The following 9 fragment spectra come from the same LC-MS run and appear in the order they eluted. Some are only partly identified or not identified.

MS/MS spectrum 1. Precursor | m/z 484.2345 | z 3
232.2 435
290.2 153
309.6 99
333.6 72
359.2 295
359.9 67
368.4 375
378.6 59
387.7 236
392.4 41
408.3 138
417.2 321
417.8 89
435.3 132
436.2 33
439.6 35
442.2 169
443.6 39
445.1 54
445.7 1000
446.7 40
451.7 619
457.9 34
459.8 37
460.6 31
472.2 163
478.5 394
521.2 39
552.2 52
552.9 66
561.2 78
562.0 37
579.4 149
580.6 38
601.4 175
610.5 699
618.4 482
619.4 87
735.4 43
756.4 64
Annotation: y2 = 232.2, y5 = 521.2, y6 = 618.4, y6++ = 309.6, b2 = 442.2, b3 = 579.4, b3++ = 290.2, b8++ = 552.9, b9++ = 610.5, y8-H3PO4++ = 387.7, b5-H3PO4 = 735.4, b5-H3PO4++ = 368.4, b5-H2O++ = 408.3, b9-H2O++ = 601.4, b5++ or b6-H3PO4++ = 417.2, precursor-H3PO4+++ = 451.7, precursor-H2O+++ = 478.5, b3 iso1 = 580.6, y6 iso1 = 619.4
Candidate peptides:
1) (+229.16)-IVHSS(+79.97)PSSDGR (confidence 95%)
Elemental formula: C54[13C]4H97N17[15N]O23P | Mass error: +0.0 ppm | Neutral mass: 1449.682 Da

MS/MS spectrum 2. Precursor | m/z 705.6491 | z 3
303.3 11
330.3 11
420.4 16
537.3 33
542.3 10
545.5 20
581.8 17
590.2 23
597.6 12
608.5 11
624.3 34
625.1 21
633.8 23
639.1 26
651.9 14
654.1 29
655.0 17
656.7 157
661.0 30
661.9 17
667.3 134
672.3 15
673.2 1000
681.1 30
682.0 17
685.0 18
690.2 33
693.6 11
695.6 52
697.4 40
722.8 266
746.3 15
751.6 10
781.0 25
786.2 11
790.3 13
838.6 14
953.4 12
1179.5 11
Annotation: y4 = 537.3, y5 = 624.3, y6 = 695.6, y10++ = 590.2, b3 = 545.5, b11-H3PO4++ = 697.4, b12-H2O++ = 781.0, precursor-H3PO4+++ = 673.2
Candidate peptides:
1) (+229.16)-VSEHSS(+79.97)PEEEASPHQR (confidence 50%)
2) (+229.16)-VSEHS(+79.97)SPEEEASPHQR (confidence 45%)
The doubt is over which residue is modified.
Neutral mass: 2113.925 Da

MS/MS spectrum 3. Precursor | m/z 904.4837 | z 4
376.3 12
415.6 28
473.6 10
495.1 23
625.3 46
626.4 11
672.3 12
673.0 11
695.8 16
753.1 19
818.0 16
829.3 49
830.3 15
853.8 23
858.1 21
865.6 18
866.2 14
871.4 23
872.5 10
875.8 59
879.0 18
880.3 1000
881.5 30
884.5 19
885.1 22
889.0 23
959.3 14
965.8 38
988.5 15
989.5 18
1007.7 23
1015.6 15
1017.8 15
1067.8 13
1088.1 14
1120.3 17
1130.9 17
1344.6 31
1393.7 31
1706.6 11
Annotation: b3 = 415.6, b8-H3PO4 = 889.0, b25-H3PO4++ = 1344.6, precursor-H3PO4++++ = 880.3
Candidate peptides:
1) (+229.16)-GGAPLPPS(+79.97)GSK(+229.16)DQAVGAGGEFGGHDK(+229.16)PK(+229.16) (confidence 55%)
2) (+229.16)-GGAPLPPSGS(+79.97)K(+229.16)DQAVGAGGEFGGHDK(+229.16)PK(+229.16) (confidence 45%)
The doubt is over which residue is modified.
Neutral mass: 3613.906 Da

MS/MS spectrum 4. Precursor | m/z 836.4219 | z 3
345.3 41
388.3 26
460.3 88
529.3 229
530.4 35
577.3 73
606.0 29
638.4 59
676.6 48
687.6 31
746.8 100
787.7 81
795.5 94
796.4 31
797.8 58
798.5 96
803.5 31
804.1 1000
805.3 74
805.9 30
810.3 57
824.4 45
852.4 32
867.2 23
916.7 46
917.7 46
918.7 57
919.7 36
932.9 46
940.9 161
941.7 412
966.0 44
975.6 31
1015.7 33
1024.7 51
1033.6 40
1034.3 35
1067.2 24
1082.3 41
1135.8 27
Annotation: y3 = 577.3, y4 = 676.6, y6 = 918.7, y7 = 1033.6, y12++ = 940.9, y13++ = 1024.7, y14++ = 1082.3, b1 = 345.3, b2 = 460.3, b7++ = 687.6, b9++ = 795.5, b11++ = 916.7, b12++ = 966.0, y13-H3PO4++ = 975.6, b3-H3PO4 = 529.3, b7-H3PO4++ = 638.4, b9-H3PO4++ = 746.8, precursor-H3PO4+++ = 804.1, b3-H3PO4 iso1 = 530.4, y6 iso1 = 919.7
Candidate peptides:
1) (+229.16)-DDS(+79.97)PK(+229.16)EYTDLEVSNK(+229.16) (confidence 99%)
Elemental formula: C97[13C]12H175N21[15N]3O40P | Mass error: -0.4 ppm | Neutral mass: 2506.244 Da

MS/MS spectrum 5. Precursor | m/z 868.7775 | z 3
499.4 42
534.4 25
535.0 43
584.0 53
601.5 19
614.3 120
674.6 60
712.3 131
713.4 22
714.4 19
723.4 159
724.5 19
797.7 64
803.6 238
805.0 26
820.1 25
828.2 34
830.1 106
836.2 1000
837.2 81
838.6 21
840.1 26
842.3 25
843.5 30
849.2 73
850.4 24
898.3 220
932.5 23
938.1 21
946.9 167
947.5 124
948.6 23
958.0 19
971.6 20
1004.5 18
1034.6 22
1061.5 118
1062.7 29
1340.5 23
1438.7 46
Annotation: y3 = 534.4, y8 = 1061.5, y11 = 1438.7, y13++ = 946.9, b4 = 712.3, b13++ = 971.6, y13-H2O++ = 938.1, b3-H3PO4 = 499.4, b4-H3PO4 = 614.3, b6-H3PO4++ = 535.0, b9-H3PO4++ = 723.4, precursor-H3PO4+++ = 836.2, b4 iso1 = 713.4, y8 iso1 = 1062.7
Candidate peptides:
1) (+229.16)-S(+79.97)LSDPK(+229.16)PLS(+79.97)PTAEESAK(+229.16) (confidence 55%)
2) (+229.16)-SLS(+79.97)DPK(+229.16)PLS(+79.97)PTAEESAK(+229.16) (confidence 40%)
The doubt is over which residue is modified.
Neutral mass: 2603.311 Da

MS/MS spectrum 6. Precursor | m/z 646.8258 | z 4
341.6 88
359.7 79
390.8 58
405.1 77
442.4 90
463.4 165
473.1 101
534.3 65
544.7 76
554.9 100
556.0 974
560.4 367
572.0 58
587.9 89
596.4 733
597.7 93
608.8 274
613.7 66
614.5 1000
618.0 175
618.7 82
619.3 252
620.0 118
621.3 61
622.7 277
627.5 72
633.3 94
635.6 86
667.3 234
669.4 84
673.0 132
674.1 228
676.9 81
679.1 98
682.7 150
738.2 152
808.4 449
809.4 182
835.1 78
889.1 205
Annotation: y2 = 463.4, y3 = 534.3, y4 = 621.3, y5++ = 359.7, y8++ = 556.0, y9++ = 620.0, y14++ = 889.1, b5 = 808.4, b10++ = 674.1, b11++ = 738.2, y10-H3PO4++ = 627.5, a4 or y10-H2O++ = 667.3, precursor-H3PO4++++ = 622.7, b5 iso1 = 809.4
Candidate peptides:
1) (+229.16)-SNS(+79.97)PLPSIQLQPQS(+79.97)PSASK(+229.16) (confidence 85%)
2) (+229.16)-S(+79.97)NSPLPSIQLQPQS(+79.97)PSASK(+229.16) (confidence 10%)
The doubt is over which residue is modified.
Elemental formula: C100[13C]8H182N26[15N]2O40P2 | Mass error: -0.4 ppm | Neutral mass: 2583.274 Da

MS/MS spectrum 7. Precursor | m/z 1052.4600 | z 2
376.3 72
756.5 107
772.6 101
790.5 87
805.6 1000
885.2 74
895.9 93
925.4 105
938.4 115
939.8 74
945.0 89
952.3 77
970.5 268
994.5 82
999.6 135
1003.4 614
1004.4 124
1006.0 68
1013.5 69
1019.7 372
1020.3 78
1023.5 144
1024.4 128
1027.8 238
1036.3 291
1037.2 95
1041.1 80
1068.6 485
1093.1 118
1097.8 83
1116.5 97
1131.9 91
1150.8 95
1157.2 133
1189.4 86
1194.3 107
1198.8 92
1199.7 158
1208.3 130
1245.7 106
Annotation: y1 = 376.3, y7 = 1068.6, y8 = 1199.7, y12++ = 805.6, y13++ = 895.9, y14++ = 952.3, b9 = 1036.3, y7-H3PO4 = 970.5, b9-H3PO4 = 938.4, y5-H2O or b7-H2O = 772.6, y5 or b7 = 790.5, precursor-H3PO4++ = 1003.4, b9 iso1 = 1037.2
Candidate peptides:
1) (+42.01)-SALT(+79.97)PPTDMPT(+79.97)PTTDK(+229.16) (confidence 75%)
2) (+42.01)-SALT(+79.97)PPTDMPTPTT(+79.97)DK(+229.16) (confidence 10%)
3) (+42.01)-S(+79.97)ALTPPTDMPT(+79.97)PTTDK(+229.16) (confidence 5%)
4) (+42.01)-SALT(+79.97)PPTDMPTPT(+79.97)TDK(+229.16) (confidence 5%)
The doubt is over which residue is modified.
Neutral mass: 2102.905 Da

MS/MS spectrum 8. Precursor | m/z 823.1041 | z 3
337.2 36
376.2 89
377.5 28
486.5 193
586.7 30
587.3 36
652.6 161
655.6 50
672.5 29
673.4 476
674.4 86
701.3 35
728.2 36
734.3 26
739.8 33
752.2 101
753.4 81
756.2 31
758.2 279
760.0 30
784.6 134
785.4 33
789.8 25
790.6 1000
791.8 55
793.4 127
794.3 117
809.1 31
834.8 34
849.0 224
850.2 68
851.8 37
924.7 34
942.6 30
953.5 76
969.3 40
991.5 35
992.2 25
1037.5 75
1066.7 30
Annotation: y1 = 376.2, y4 = 673.4, y6 = 953.5, y7 = 1066.7, y16++ = 991.5, b5 = 793.4, b11++ = 701.3, b12++ = 758.2, y16-H3PO4++ = 942.6, b11-H3PO4++ = 652.6, b14-H3PO4++ = 849.0, b17-H2O++ = 1037.5, y11-H2O++ or y11-NH3++ = 752.2, precursor-H3PO4+++ = 790.6, y4 iso1 = 674.4
Candidate peptides:
1) (+229.16)-QQPPLGPSS(+79.97)SLLS(+79.97)LPSLK(+229.16) (confidence 30%)
2) (+229.16)-QQPPLGPS(+79.97)SSLLS(+79.97)LPSLK(+229.16) (confidence 25%)
3) (+229.16)-QQPPLGPSSS(+79.97)LLS(+79.97)LPSLK(+229.16) (confidence 20%)
4) (+229.16)-QQPPLGPSS(+79.97)SLLSLPS(+79.97)LK(+229.16) (confidence 5%)
The doubt is over which residue is modified.
Neutral mass: 2466.290 Da

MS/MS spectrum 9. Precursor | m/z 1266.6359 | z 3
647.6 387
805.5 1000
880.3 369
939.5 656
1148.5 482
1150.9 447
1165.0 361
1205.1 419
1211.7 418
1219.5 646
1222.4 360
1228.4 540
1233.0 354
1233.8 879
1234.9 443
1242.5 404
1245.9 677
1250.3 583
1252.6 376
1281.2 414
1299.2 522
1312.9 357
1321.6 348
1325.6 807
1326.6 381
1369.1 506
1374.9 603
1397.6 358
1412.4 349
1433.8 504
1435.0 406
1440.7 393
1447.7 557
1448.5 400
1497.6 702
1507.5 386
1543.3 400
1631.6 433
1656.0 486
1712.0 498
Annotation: y4 = 647.6, y6 = 805.5, y9 = 1148.5, y10 = 1219.5, y12 = 1433.8, b23++ = 1325.6, b25++ = 1447.7, b26++ = 1497.6, b31++ = 1712.0, y12 iso1 = 1435.0
Candidate peptides:
1) (+229.16)-HLSNVSSTGSIDM(+15.99)VDS(+79.97)PQLATLADEVSASLAK(+229.16) (confidence 50%)
2) (+229.16)-HLSNVSSTGS(+79.97)IDM(+15.99)VDSPQLATLADEVSASLAK(+229.16) (confidence 10%)
3) (+229.16)-HLS(+79.97)NVSSTGSIDM(+15.99)VDSPQLATLADEVSASLAK(+229.16) (confidence 5%)
4) (+229.16)-HLSNVS(+79.97)STGSIDM(+15.99)VDSPQLATLADEVSASLAK(+229.16) (confidence 5%)
The doubt is over which residue is modified.
Neutral mass: 3796.886 Da

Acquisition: The sample was taken from Mus musculus. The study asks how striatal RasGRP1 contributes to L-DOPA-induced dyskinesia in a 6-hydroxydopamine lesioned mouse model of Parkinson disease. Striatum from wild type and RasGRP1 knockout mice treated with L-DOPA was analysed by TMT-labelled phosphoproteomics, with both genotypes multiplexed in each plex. Striatum lysed in RIPA, acetone precipitated, reduced/alkylated, trypsin digested, TMT labelled and pooled; phosphopeptides enriched with Fe-NTA; nanoLC on PepMap C18 (240 min gradient), Orbitrap Fusion SPS-MS3. Conditions of this sample: material: striatum; treatment: L-DOPA; extract: phosphopeptide enrichment (Fe-NTA). enzyme=trypsin. Fragmentation was carried out by CID, with Orbitrap Fusion as the instrument. Expect fragment mass errors of up to 0.5 m/z.